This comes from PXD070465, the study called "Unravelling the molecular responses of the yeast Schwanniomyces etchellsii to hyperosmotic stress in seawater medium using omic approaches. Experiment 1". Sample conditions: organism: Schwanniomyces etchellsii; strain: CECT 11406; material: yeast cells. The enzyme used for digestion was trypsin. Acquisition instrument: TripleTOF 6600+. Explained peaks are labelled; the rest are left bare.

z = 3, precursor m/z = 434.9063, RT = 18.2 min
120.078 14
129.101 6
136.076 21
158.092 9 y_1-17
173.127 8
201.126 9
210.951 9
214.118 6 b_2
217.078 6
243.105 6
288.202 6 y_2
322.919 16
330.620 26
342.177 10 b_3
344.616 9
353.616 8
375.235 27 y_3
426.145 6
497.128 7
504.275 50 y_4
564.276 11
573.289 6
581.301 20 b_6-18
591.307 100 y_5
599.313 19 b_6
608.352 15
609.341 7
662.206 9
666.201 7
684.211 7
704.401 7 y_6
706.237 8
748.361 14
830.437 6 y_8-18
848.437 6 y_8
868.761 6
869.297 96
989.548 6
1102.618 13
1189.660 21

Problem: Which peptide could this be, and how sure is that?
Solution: VNQIGSLSESIR (0.99)

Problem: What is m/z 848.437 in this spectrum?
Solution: m/z 848.437 is identified as y_8, representing the last 8 residues (GSLSESIR), charge 1+.

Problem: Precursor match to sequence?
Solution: By calculation the m/z is 434.9053, which means an error of +2.4 ppm.

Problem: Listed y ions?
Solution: y2, y3, y4, y5, y6 and y8.

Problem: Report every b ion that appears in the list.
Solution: b2, b3 and b6.